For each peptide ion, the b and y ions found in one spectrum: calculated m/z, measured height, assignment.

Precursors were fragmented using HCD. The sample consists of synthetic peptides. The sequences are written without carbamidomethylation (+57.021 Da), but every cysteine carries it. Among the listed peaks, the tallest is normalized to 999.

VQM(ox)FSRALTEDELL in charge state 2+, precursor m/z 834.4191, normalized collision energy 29
132.102 140 (y1+)
228.134 829 (b2+)
245.186 569 (y2+)
374.229 30 (y3+)
375.170 250 (b3+)
418.708 80 (b7++)
475.250 90 (b8++)
522.238 50 (b4+)
525.774 160 (b9++)
590.295 120 (b10++)
609.270 20 (b5+)
618.298 20 (y5+)
647.808 929 (b11++)
712.330 519 (b12++)
719.346 60 (y6+)
765.371 180 (b6+)
768.872 30 (b13++)
836.408 200 (b7+)
949.492 859 (b8+)
1050.540 390 (b9+)
1059.568 40 (y9+)
1146.600 100 (y10+)
1179.583 340 (b10+)
1293.668 140 (y11+)
1294.610 440 (b11+)
1423.652 999 (b12+)
1440.704 210 (y12+)
1536.736 90 (b13+)

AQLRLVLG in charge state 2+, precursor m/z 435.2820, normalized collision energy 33
189.123 380 (y2+)
200.103 220 (b2+)
235.148 50 (b4++)
291.690 30 (b5++)
313.187 20 (b3+)
469.288 350 (b4+)
557.377 110 (y5+)
582.372 569 (b5+)
670.461 709 (y6+)
681.441 999 (b6+)
794.525 30 (b7+)
798.520 40 (y7+)

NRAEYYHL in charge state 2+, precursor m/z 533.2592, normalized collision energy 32
132.102 10 (y1+)
269.161 290 (y2+)
271.151 20 (b2+)
432.224 20 (y3+)
467.712 170 (b7++)
471.231 120 (b4+)
476.238 80 (y7++)
595.287 10 (y4+)
634.294 290 (b5+)
795.367 20 (y6+)
797.358 999 (b6+)
934.417 30 (b7+)

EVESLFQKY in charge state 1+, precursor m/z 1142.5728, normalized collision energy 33
229.118 548 (b2+)
310.176 999 (y2+)
358.161 500 (b3+)
438.235 403 (y3+)
445.193 790 (b4+)
558.277 677 (b5+)
585.303 806 (y4+)
698.387 177 (y5+)
705.345 435 (b6+)
785.419 451 (y6+)
833.404 97 (b7+)
914.462 210 (y7+)

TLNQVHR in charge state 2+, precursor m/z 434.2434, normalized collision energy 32
175.119 280 (y1+)
215.139 250 (b2+)
270.156 10 (y4++)
312.178 320 (y2+)
327.178 90 (y5++)
329.182 20 (b3+)
383.720 70 (y6++)
411.246 190 (y3+)
539.305 240 (y4+)
653.348 999 (y5+)
766.432 300 (y6+)

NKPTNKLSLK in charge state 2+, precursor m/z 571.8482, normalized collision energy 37
147.113 120 (y1+)
243.145 170 (b2+)
260.197 50 (y2+)
347.229 100 (y3+)
441.246 250 (b4+)
442.253 40 (b8++)
450.779 130 (y8++)
460.313 100 (y4+)
514.827 50 (y9++)
588.408 50 (y5+)
702.451 80 (y6+)
803.499 130 (y7+)
900.551 999 (y8+)

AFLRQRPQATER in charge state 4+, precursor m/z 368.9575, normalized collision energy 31
175.119 160 (y1+)
219.113 30 (b2+)
304.162 40 (y2+)
351.182 20 (y6++)
381.211 30 (y9+++)
405.209 60 (y3+)
418.906 619 (y10+++)
429.233 20 (y7++)
467.928 999 (y11+++)
476.246 70 (y4+)
493.262 80 (y8++)
499.288 40 (b8++)
604.305 20 (y5+)
701.358 60 (y6+)